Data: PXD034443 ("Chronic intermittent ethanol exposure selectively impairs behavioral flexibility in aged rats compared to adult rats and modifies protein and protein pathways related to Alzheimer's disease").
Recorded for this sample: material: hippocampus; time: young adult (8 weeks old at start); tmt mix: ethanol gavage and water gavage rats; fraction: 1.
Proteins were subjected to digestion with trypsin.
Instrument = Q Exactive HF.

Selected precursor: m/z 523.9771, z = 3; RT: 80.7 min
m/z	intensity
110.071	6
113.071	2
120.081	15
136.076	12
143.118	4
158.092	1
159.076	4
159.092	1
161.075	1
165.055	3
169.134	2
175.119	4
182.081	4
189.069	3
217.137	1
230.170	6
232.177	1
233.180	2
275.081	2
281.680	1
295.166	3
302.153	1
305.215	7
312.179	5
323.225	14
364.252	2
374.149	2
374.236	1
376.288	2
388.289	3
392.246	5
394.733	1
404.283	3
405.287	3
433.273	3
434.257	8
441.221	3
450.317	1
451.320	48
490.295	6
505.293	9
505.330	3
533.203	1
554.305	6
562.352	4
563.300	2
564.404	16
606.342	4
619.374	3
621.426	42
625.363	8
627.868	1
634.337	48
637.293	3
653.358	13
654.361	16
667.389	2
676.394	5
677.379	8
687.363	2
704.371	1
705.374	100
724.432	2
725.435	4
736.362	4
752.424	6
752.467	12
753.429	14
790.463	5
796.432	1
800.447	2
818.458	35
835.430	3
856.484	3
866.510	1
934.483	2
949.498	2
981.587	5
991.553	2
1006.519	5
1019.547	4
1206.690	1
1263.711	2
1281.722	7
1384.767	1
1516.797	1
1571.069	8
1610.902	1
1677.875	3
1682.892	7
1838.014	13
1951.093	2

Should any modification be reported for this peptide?
Yes, the following: a TMTpro tag on the N-terminus and a TMTpro tag on K9.

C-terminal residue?
Lysine, symbol K.

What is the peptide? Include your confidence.
[TMTpro]-EAEAIMGLK[TMTpro]
Posterior probability: 99%
Next best: none in contention

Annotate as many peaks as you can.
705.374 b4 | 451.320 y1 | 634.337 b3 | 621.426 y3 | 818.458 b5 | 564.404 y2 | 752.467 y4 | 505.293 b2 | 677.379 a4 | 434.257 b1 | 305.215 cleaved tag | 1006.519 b7 | 790.463 a5 | 606.342 a3 | 189.069 internal-MG | 800.447 b5-H2O | 949.498 b6 | 687.363 b4-H2O | 302.153 internal-IMG | 161.075 internal-MG-CO

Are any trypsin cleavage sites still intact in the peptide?
It has none.

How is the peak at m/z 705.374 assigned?
The ion at m/z 705.374 is b4, corresponding to the first 4 residues (EAEA), charge 1+.